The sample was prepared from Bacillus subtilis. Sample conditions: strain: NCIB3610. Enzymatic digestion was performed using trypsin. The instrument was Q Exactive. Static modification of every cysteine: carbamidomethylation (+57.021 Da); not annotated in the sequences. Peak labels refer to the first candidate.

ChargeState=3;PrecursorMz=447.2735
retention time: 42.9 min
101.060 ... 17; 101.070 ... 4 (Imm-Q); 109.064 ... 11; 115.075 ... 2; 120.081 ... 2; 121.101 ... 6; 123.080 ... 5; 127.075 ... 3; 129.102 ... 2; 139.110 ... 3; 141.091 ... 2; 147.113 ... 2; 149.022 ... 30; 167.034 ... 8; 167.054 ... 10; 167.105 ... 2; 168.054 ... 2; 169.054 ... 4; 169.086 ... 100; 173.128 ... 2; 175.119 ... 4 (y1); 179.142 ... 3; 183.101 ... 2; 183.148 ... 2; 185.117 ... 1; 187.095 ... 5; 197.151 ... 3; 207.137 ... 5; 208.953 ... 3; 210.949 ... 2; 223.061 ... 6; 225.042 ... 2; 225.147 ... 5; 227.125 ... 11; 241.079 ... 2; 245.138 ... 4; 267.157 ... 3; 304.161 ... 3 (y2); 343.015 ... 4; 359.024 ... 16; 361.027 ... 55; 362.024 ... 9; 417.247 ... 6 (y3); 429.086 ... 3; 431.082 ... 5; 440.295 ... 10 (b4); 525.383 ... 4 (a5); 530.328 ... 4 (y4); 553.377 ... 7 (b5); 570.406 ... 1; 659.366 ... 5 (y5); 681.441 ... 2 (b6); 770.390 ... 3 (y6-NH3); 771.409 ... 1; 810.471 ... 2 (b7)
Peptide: RLLGLQEIIER
Estimated confidence: 90%
PTMs: none
Calculated monoisotopic mass: 1338.7983 Da
Bonds covered: 7 of 10
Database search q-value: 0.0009
Taxon: Bacillus subtilis
Neutral mass: 1338.799 Da
Order not shown by the fragments: R1-G4